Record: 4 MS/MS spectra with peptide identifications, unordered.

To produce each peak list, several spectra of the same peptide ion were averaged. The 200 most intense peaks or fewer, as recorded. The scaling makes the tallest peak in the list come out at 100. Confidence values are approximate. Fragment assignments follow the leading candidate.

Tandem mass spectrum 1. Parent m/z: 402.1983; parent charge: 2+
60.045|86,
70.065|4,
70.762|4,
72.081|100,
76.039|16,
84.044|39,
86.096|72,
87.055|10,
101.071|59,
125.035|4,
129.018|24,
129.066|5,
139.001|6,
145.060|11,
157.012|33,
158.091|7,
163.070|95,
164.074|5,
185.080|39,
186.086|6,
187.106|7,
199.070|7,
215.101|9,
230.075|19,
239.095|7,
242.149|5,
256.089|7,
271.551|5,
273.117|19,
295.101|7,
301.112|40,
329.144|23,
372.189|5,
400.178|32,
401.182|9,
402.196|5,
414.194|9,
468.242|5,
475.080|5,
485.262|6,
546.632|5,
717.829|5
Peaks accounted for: 76.04: y1 +G, 163.07: y2 +S, 215.10: b2 +VD, 329.14: b3 +N, 400.18: b4 +A, 145.06: y2-H2O, 273.12: y3-H2O, 187.11: a2, 372.19: a4, 402.20: parent 2+, 158.09: internal NA-CO, 186.09: internal NA, 230.08: internal DN, 242.15: internal LQ, 301.11: internal DNA, 414.19: internal DNAL, 60.05: imm S, 72.08: imm V, 84.04: imm Q-NH3, 86.10: imm L/I, 87.06: imm N, 101.07: imm Q, 164.07: y2 isotope, 401.18: b4 isotope
Best match: VDNALQSG, probability 0.99

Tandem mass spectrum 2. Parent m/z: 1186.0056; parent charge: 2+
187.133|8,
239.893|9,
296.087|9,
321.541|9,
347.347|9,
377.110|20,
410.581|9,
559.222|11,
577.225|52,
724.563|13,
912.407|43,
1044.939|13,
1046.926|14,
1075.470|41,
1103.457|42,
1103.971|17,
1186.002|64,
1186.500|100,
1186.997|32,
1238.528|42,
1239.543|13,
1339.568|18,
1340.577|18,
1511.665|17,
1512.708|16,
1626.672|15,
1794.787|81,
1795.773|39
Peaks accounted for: 912.41: y7, 1075.47: y8 +Y, 1238.53: y9 +Y, 1339.57: y10 +T, 1511.67: y12 +TA, 1626.67: y13 +D, 1794.79: y15 +PA, 577.23: b5, 1046.93: b18 2+, 1103.46: b19 2+ +I, 559.22: b5-H2O, 1186.00: parent 2+, 377.11: internal NM(+15.99)D, 1103.97: b19 2+ isotope, 1186.50: parent 2+ isotope, 1187.00: parent 2+ 2nd isotope, 1239.54: y9 isotope, 1340.58: y10 isotope, 1795.77: y15 isotope
Best match: VTNM(+15.99)DPADTATYYC(+57.02)ARDMIF, probability 0.90

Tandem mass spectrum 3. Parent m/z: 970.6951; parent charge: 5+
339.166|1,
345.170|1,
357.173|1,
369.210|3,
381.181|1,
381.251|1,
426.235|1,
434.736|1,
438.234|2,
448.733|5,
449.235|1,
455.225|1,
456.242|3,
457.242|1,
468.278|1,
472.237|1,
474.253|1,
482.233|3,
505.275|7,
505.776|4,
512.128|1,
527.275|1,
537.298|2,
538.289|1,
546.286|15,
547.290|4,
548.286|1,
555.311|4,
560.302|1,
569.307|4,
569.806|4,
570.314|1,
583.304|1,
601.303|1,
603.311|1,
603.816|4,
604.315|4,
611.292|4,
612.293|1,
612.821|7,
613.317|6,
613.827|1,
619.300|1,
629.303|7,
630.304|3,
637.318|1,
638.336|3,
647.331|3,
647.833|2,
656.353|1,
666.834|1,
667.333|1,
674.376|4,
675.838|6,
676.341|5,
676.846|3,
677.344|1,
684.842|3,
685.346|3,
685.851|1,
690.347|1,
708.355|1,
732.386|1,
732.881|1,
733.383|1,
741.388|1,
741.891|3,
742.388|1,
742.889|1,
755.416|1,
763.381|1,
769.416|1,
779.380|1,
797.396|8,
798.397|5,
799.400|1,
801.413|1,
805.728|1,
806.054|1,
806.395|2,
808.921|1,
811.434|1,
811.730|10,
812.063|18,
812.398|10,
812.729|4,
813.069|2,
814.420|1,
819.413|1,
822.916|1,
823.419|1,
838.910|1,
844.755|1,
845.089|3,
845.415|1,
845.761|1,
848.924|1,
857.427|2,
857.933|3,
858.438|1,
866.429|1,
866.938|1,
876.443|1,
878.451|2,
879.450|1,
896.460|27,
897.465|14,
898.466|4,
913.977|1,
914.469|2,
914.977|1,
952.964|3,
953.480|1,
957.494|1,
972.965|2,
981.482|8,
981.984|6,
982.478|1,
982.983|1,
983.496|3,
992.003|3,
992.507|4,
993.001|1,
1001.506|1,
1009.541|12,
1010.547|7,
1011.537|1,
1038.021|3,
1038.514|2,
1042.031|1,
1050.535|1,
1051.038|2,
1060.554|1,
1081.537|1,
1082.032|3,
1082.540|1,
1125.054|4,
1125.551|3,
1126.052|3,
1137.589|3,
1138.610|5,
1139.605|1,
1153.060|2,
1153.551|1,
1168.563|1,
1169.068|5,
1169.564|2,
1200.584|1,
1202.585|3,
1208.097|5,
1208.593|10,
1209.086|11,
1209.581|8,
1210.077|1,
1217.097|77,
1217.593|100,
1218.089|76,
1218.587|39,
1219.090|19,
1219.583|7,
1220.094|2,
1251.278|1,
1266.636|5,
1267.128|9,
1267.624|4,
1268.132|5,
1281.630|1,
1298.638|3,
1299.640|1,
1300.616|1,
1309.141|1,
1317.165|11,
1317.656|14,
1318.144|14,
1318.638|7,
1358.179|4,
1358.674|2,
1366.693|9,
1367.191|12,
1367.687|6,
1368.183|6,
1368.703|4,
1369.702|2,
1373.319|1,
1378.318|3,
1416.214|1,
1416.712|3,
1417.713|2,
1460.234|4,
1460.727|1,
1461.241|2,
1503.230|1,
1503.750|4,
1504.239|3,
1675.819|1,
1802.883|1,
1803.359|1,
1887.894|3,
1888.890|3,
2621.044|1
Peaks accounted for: 546.29: y5, 674.38: y6 +K, 811.43: y7 +H, 1138.61: y10 +NVN, 1298.64: y11 +C(+57.02), 1675.82: y14 +TYI, 952.96: y16 2+ +TQ, 981.48: y17 2+ +G, 1038.02: y18 2+ +L, 1081.54: y19 2+ +S, 1125.05: y20 2+ +S, 1168.56: y21 2+ +S, 779.38: y21 3+, 1217.10: y22 2+ +P, 811.73: y22 3+, 1266.64: y23 2+ +V, 844.76: y23 3+, 1317.17: y24 2+ +T, 878.45: y24 3+, 1366.69: y25 2+ +V, 1416.21: y26 2+ +V, 1503.23: y28 2+ +SS, 381.18: b4, 482.23: b5 +T, 629.30: b6 +F, 797.40: b8 +PA, 896.46: b9 +V, 448.73: b9 2+, 1009.54: b10 +L, 505.28: b10 2+, 1137.59: b11 +Q, 569.31: b11 2+, 612.82: b12 2+ +S, 684.84: b14 2+ +SG, 741.39: b15 2+ +L, 822.92: b16 2+ +Y, 866.43: b17 2+ +S, 345.17: y3-NH3, 1887.89: y16-NH3, 972.97: y17-NH3 2+, 1208.10: y22-H2O 2+, 1208.59: y22-NH3 2+, 1358.18: y25-NH3 2+, 611.29: b6-H2O, 708.36: b7-H2O, 560.30: b11-H2O 2+, 603.82: b12-H2O 2+, 604.32: b12-NH3 2+, 647.33: b13-H2O 2+, 675.84: b14-H2O 2+, 732.39: b15-H2O 2+, 732.88: b15-NH3 2+, 814.42: b16-NH3 2+, 857.43: b17-H2O 2+, 913.98: b18-H2O 2+, 914.47: b18-NH3 2+, 957.49: b19-H2O 2+, 1001.51: b20-NH3 2+, 1050.54: b21-H2O 2+, 1051.04: b21-NH3 2+, 601.30: a6, 381.25: internal PAVL, 472.24: internal PSSSL, 449.24: b9 2+ isotope, 505.78: b10 2+ isotope, 547.29: y5 isotope, 548.29: y5 2nd isotope, 569.81: b11 2+ isotope, 570.31: b11 2+ 2nd isotope, 612.29: b6-H2O isotope, 613.32: b12 2+ isotope, 613.83: b12 2+ 2nd isotope, 630.30: b6 isotope, 647.83: b13-H2O 2+ isotope, 676.34: b14-H2O 2+ isotope, 676.85: b14-H2O 2+ 2nd isotope, 677.34: b14-H2O 2+ 3rd isotope, 685.35: b14 2+ isotope, 685.85: b14 2+ 2nd isotope, 733.38: b15-NH3 2+ isotope, 798.40: b8 isotope, 799.40: b8 2nd isotope, 812.06: y22 3+ isotope, 812.40: y22 3+ 2nd isotope, 812.73: y22 3+ 3rd isotope, 823.42: b16 2+ isotope, 845.09: y23 3+ isotope, 845.42: y23 3+ 2nd isotope, 845.76: y23 3+ 3rd isotope, 857.93: b17-H2O 2+ isotope, 858.44: b17-H2O 2+ 2nd isotope, 866.94: b17 2+ isotope, 897.47: b9 isotope, 898.47: b9 2nd isotope, 914.98: b18-NH3 2+ isotope, 953.48: y16 2+ isotope, 981.98: y17 2+ isotope, 982.48: y17 2+ 2nd isotope, 982.98: y17 2+ 3rd isotope, 1010.55: b10 isotope, 1011.54: b10 2nd isotope, 1038.51: y18 2+ isotope, 1082.03: y19 2+ isotope, 1082.54: y19 2+ 2nd isotope, 1125.55: y20 2+ isotope, 1126.05: y20 2+ 2nd isotope, 1139.61: y10 isotope, 1209.09: y22-NH3 2+ isotope, 1209.58: y22-NH3 2+ 2nd isotope, 1210.08: y22-NH3 2+ 3rd isotope, 1217.59: y22 2+ isotope, 1218.09: y22 2+ 2nd isotope, 1218.59: y22 2+ 3rd isotope, 1267.13: y23 2+ isotope, 1267.62: y23 2+ 2nd isotope, 1268.13: y23 2+ 3rd isotope, 1299.64: y11 isotope, 1317.66: y24 2+ isotope, 1318.14: y24 2+ 2nd isotope, 1318.64: y24 2+ 3rd isotope, 1358.67: y25-NH3 2+ isotope, 1367.19: y25 2+ isotope, 1367.69: y25 2+ 2nd isotope, 1368.18: y25 2+ 3rd isotope, 1416.71: y26 2+ isotope, 1503.75: y28 2+ isotope, 1504.24: y28 2+ 2nd isotope, 1888.89: y16-NH3 isotope
Best match: SGVHTFPAVLQSSGLYSLSSVVTVPSSSLGTQTYIC(+57.02)NVNHKPSNTK, probability 0.99

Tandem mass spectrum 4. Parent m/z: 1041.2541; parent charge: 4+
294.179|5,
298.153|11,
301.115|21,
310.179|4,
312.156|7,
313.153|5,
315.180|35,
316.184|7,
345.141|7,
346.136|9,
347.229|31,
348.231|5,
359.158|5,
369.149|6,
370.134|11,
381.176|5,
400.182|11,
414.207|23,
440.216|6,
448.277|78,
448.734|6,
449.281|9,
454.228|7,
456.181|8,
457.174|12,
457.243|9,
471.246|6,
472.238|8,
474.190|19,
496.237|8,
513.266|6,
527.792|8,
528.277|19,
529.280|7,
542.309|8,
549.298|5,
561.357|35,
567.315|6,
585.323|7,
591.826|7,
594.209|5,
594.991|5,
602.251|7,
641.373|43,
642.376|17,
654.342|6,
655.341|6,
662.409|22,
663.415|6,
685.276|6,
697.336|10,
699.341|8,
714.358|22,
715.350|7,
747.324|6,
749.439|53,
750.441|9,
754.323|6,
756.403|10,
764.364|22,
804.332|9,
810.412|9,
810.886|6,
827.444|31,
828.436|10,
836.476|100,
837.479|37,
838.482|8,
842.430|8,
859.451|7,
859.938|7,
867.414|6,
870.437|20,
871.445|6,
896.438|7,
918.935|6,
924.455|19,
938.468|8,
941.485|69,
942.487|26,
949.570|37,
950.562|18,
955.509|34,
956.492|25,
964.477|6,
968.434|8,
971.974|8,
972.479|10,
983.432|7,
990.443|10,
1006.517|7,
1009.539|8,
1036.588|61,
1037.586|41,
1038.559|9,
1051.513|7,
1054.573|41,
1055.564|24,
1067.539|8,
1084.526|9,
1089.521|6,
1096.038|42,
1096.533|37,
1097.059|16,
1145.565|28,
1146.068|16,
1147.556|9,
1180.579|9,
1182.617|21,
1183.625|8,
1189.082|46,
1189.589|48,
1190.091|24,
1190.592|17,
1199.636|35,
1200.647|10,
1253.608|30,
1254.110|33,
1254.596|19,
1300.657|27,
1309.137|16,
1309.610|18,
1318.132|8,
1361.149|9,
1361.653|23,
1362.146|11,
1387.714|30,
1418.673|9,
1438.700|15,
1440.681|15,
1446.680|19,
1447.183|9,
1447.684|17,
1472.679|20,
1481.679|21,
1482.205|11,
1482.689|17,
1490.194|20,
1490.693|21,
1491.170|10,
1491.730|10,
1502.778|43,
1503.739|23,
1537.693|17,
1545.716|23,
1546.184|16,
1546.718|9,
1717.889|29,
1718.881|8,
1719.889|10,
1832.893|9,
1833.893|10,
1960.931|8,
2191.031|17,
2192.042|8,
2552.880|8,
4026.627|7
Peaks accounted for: 347.23: y3 +LSK, 448.28: y4 +T, 561.36: y5 +L, 662.41: y6 +T, 749.44: y7 +S, 836.48: y8 +S, 949.57: y9 +L, 1036.59: y10 +S, 1199.64: y11 +Y, 1300.66: y12 +T, 1387.71: y13 +S, 1502.78: y14 +D, 1717.89: y16 +SK, 859.45: y16 2+, 1832.89: y17 +D, 1960.93: y18 +Q, 654.34: y18 3+, 697.34: y19 3+ +E, 2191.03: y20 +T, 1096.04: y20 2+, 1145.57: y21 2+ +V, 1189.08: y22 2+ +S, 1253.61: y23 2+ +E, 1318.13: y24 2+ +Q(+0.98), 1361.65: y25 2+ +S, 1418.67: y26 2+ +N, 414.21: b3 +VQW, 542.31: b4 +K, 641.37: b5 +V, 756.40: b6 +D, 870.44: b7 +N, 941.49: b8 +A, 471.25: b8 2+, 1054.57: b9 +L, 527.79: b9 2+, 1182.62: b10 +Q, 591.83: b10 2+, 1440.68: b13 +SGN, 764.36: b14 2+ +S, 1482.21: b27 2+, 971.97: y18-H2O 2+, 972.48: y18-NH3 2+, 1180.58: y22-NH3 2+, 1309.14: y24-H2O 2+, 1438.70: y27-NH3 2+, 1481.68: y28-H2O 2+, 1545.72: y29-H2O 2+, 1546.18: y29-NH3 2+, 924.46: b8-NH3, 1309.61: b12-NH3, 301.12: internal DNA, 315.18: internal WK, 316.18: internal TLT, 346.14: internal SGNS, 359.16: internal TEQ, 400.18: internal VDNA, 457.24: internal KVDN, 474.19: internal TEQD, 529.28: internal WKVD, 348.23: y3 isotope, 449.28: y4 isotope, 642.38: b5 isotope, 663.42: y6 isotope, 750.44: y7 isotope, 837.48: y8 isotope, 838.48: y8 2nd isotope, 859.94: y16 2+ isotope, 871.45: b7 isotope, 942.49: b8 isotope, 950.56: y9 isotope, 1037.59: y10 isotope, 1055.56: b9 isotope, 1096.53: y20 2+ isotope, 1146.07: y21 2+ isotope, 1183.63: b10 isotope, 1189.59: y22 2+ isotope, 1190.09: y22 2+ 2nd isotope, 1190.59: y22 2+ 3rd isotope, 1200.65: y11 isotope, 1254.11: y23 2+ isotope, 1254.60: y23 2+ 2nd isotope, 1362.15: y25 2+ isotope, 1482.69: b27 2+ isotope, 1718.88: y16 isotope, 1719.89: y16 2nd isotope, 1833.89: y17 isotope, 2192.04: y20 isotope
Best match: VQWKVDNALQSGNSQ(+0.98)ESVTEQDSKDSTYSLSSTLTLSK, probability 0.95

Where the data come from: How were the ions fragmented? By HCD.